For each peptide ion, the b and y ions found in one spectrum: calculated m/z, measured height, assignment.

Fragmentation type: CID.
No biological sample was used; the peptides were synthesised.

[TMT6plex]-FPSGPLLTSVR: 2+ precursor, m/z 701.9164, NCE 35
(377.239, 350)[b_1]  (462.267, 20)[y_4]  (513.801, 20)[y_10^2]  (561.323, 30)[b_3]  (575.351, 10)[y_5]  (618.345, 70)[b_4]
(785.488, 40)[y_7]  (828.482, 100)[b_6]  (842.509, 50)[y_8]  (929.541, 50)[y_9]  (941.566, 70)[b_7]  (1026.594, 1000)[y_10]
(1042.613, 40)[b_8]  (1129.646, 30)[b_9]  (1228.714, 40)[b_10]

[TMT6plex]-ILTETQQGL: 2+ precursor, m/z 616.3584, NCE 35
(317.182, 379)[y_3]  (343.254, 345)[b_1]  (445.241, 138)[y_4]  (456.338, 586)[b_2]  (546.288, 310)[y_5]  (557.386, 207)[b_3]
(675.331, 103)[y_6]  (686.429, 655)[b_4]  (776.378, 276)[y_7]  (787.476, 379)[b_5]  (889.463, 172)[y_8]  (915.535, 1000)[b_6]
(1043.593, 138)[b_7]  (1100.615, 69)[b_8]

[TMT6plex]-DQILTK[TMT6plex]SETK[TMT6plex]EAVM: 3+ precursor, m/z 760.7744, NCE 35
(345.197, 611)[b_1]  (473.256, 500)[b_2]  (579.368, 444)[b_6^2]  (586.340, 500)[b_3]  (622.884, 278)[b_7^2]  (687.406, 944)[b_8^2]
(699.424, 444)[b_4]  (737.930, 222)[b_9^2]  (740.926, 333)[y_9^2]  (791.450, 444)[y_10^2]  (800.472, 222)[b_5]  (806.464, 222)[y_5]
(847.992, 778)[y_11^2]  (904.534, 444)[y_12^2]  (907.512, 666)[y_6]  (916.558, 111)[b_10^2]  (968.563, 1000)[y_13^2]  (981.080, 167)[b_11^2]
(1016.598, 222)[b_12^2]  (1036.555, 167)[y_7]  (1066.133, 56)[b_13^2]  (1123.587, 444)[y_8]  (1157.729, 56)[b_6]

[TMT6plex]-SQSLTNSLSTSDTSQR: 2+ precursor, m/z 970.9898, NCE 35
(303.178, 40)[y_2]  (317.202, 40)[b_1]  (390.210, 40)[y_3]  (445.261, 100)[b_2]  (491.257, 1000)[y_4]  (532.293, 190)[b_3]
(598.281, 20)[y_11^2]  (606.284, 90)[y_5]  (645.377, 250)[b_4]  (693.316, 110)[y_6]  (746.425, 190)[b_5]  (794.364, 120)[y_7]
(860.468, 300)[b_6]  (881.396, 430)[y_8]  (947.500, 280)[b_7]  (994.480, 130)[y_9]  (1060.584, 260)[b_8]  (1081.512, 190)[y_10]
(1147.616, 180)[b_9]  (1195.555, 200)[y_11]  (1248.663, 20)[b_10]  (1296.603, 330)[y_12]  (1335.695, 50)[b_11]  (1409.687, 120)[y_13]
(1450.722, 760)[b_12]  (1496.719, 140)[y_14]  (1551.770, 30)[b_13]  (1624.777, 50)[y_15]  (1766.861, 90)[b_15]

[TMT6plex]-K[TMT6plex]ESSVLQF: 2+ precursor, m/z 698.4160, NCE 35
(294.145, 20)[y_2]  (445.771, 180)[b_4^2]  (495.305, 420)[b_5^2]  (551.847, 800)[b_6^2]  (587.428, 40)[b_1]  (615.877, 1000)[b_7^2]
(680.361, 20)[y_6]  (716.471, 40)[b_2]  (803.503, 20)[b_3]  (890.535, 60)[b_4]  (989.603, 160)[b_5]  (1102.687, 240)[b_6]

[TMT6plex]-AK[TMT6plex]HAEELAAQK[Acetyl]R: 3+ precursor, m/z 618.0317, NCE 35
(175.119, 20)[y_1]  (272.664, 40)[y_4^2]  (301.207, 40)[b_1]  (329.736, 90)[b_2^2]  (345.224, 50)[y_2]  (364.724, 10)[y_6^2]
(398.266, 270)[b_3^2]  (429.246, 50)[y_7^2]  (433.784, 250)[b_4^2]  (473.283, 100)[y_3]  (493.767, 20)[y_8^2]  (498.306, 380)[b_5^2]
(529.285, 30)[y_9^2]  (544.320, 240)[y_4]  (562.827, 1000)[b_6^2]  (597.815, 510)[y_10^2]  (619.369, 20)[b_7^2]  (654.887, 540)[b_8^2]
(658.465, 60)[b_2]  (690.406, 310)[b_9^2]  (728.441, 260)[y_6]  (754.435, 350)[b_10^2]  (776.444, 130)[y_11^2]  (795.524, 50)[b_3]
(839.488, 330)[b_11^2]  (857.484, 220)[y_7]  (866.561, 10)[b_4]  (986.527, 200)[y_8]  (1057.564, 140)[y_9]  (1194.623, 60)[y_10]
(1308.768, 10)[b_8]

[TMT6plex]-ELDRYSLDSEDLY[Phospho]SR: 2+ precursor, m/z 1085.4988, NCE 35
(359.213, 20)[b_1]  (472.297, 30)[b_2]  (505.181, 40)[y_3]  (587.324, 340)[b_3]  (611.319, 10)[b_8^2]  (618.265, 290)[y_4]
(654.835, 10)[b_9^2]  (733.292, 100)[y_5]  (743.425, 100)[b_4]  (792.341, 20)[y_12^2]  (833.412, 50)[b_12^2]  (862.334, 10)[y_6]
(906.488, 110)[b_5]  (949.366, 840)[y_7]  (954.927, 20)[b_13^2]  (993.520, 40)[b_6]  (998.443, 30)[b_14^2]  (1064.393, 70)[y_8]
(1106.604, 60)[b_7]  (1177.477, 40)[y_9]  (1221.631, 1000)[b_8]  (1264.509, 70)[y_10]  (1308.663, 20)[b_9]  (1427.573, 40)[y_11]
(1437.706, 110)[b_10]  (1552.733, 340)[b_11]  (1583.674, 200)[y_12]  (1665.817, 40)[b_12]  (1698.701, 10)[y_13]  (1811.785, 20)[y_14]
(1908.847, 10)[b_13]  (1995.879, 10)[b_14]

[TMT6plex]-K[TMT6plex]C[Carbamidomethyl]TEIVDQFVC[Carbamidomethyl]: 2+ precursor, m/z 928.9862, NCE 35
(278.117, 10)[y_2]  (425.185, 10)[y_3]  (545.820, 120)[b_5^2]  (553.244, 20)[y_4]  (587.428, 30)[b_1]  (595.354, 110)[b_6^2]
(652.868, 700)[b_7^2]  (668.271, 10)[y_5]  (716.897, 650)[b_8^2]  (747.459, 20)[b_2]  (767.339, 30)[y_6]  (790.431, 770)[b_9^2]
(839.966, 1000)[b_10^2]  (848.506, 40)[b_3]  (880.423, 20)[y_7]  (977.549, 70)[b_4]  (1090.633, 100)[b_5]  (1189.702, 130)[b_6]
(1304.728, 160)[b_7]  (1432.787, 50)[b_8]  (1579.855, 40)[b_9]  (1678.924, 10)[b_10]

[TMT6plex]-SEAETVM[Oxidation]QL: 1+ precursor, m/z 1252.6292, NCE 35
(407.196, 10)[y_3]  (446.245, 100)[b_2]  (517.282, 110)[b_3]  (646.325, 370)[b_4]  (747.372, 460)[b_5]  (807.392, 10)[y_7]
(846.441, 1000)[b_6]  (993.476, 360)[b_7]  (1121.535, 510)[b_8]